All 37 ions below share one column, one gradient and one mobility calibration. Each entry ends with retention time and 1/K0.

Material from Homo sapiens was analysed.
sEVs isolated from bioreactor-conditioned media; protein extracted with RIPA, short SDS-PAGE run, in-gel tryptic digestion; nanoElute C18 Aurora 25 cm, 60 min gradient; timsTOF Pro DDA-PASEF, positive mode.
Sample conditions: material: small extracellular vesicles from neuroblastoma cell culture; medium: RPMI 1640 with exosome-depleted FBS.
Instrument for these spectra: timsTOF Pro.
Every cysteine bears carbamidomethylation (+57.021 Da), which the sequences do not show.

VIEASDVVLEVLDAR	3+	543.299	53.9	0.839
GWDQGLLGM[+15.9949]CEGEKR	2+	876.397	26.1	1.127
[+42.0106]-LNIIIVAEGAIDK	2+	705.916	57.8	0.974
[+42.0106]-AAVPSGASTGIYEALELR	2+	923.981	45.4	1.142
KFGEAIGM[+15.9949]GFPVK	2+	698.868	27.2	0.988
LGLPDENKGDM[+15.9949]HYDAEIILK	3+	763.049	32.1	0.949
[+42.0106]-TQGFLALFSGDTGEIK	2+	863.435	56.7	1.091
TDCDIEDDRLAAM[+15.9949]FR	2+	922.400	28.6	1.144
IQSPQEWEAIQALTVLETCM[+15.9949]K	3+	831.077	53.0	1.064
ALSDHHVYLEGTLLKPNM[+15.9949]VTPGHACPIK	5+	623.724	27.8	0.937
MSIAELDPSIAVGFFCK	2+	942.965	55.7	1.139
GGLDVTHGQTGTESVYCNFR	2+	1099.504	27.6	1.192
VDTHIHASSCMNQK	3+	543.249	10.3	0.804
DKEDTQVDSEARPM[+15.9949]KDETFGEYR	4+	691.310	16.7	0.926
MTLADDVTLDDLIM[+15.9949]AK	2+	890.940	49.3	1.145
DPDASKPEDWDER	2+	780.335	15.7	1.012
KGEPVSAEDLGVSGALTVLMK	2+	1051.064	46.1	1.226
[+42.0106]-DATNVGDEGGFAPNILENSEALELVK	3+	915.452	55.0	1.017
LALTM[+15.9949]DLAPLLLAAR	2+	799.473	55.2	1.078
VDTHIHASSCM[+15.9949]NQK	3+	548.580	9.1	0.809
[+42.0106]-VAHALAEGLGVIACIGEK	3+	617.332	53.4	0.911
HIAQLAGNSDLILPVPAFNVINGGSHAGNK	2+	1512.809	46.1	1.409
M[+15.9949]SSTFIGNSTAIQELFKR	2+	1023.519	42.4	1.263
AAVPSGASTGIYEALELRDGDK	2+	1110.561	36.5	1.336
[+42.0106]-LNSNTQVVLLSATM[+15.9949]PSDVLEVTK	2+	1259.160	49.9	1.348
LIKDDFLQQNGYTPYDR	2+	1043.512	32.2	1.167
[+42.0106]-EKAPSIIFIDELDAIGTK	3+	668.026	55.0	0.861
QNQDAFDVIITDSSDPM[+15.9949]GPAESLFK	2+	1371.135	51.4	1.369
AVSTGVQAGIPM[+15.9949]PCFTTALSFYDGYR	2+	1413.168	51.2	1.368
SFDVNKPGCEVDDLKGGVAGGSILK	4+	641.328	32.5	0.931
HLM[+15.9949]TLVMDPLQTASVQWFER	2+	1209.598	50.3	1.294
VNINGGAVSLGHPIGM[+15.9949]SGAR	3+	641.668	24.7	0.921
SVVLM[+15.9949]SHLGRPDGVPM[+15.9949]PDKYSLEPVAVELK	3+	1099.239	36.2	1.101
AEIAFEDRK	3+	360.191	13.4	0.709
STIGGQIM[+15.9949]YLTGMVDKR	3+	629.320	40.1	0.891
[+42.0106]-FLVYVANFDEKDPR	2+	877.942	55.9	1.154
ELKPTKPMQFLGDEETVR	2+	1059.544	28.2	1.192